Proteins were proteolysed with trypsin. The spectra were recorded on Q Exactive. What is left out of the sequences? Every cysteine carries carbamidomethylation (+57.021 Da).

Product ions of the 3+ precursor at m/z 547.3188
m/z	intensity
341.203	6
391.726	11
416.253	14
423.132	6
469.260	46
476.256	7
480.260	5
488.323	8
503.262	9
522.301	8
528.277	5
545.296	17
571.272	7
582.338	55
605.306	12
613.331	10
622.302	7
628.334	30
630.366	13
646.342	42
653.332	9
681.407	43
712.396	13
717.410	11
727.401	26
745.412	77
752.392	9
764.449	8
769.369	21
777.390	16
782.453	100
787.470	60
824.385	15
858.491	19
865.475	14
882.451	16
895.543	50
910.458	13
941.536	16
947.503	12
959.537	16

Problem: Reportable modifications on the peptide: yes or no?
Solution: No.

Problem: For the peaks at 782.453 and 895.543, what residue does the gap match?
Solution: The spacing of 113.090 matches leucine or isoleucine (L/I), whose residue mass is 113.084.

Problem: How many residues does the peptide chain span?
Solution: 16 residues in total.

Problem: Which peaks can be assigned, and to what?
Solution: 341.20 [y7 2+] | 391.73 [y8 2+] | 416.25 [b4] | 469.26 [y5] | 528.28 [b5-NH3] | 545.30 [b5] | 582.34 [y6] | 628.33 [b6-H2O] | 646.34 [b6] | 681.41 [y7] | 727.40 [b7-H2O] | 745.41 [b7] | 764.45 [y8-H2O] | 782.45 [y8] | 858.49 [b8] | 895.54 [y9] | 941.54 [b9-H2O] | 959.54 [b9]

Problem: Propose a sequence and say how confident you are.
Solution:
* KSSLETVLTVLHAGGK (very strong)

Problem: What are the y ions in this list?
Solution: y5, y6, y7, y8 and y9.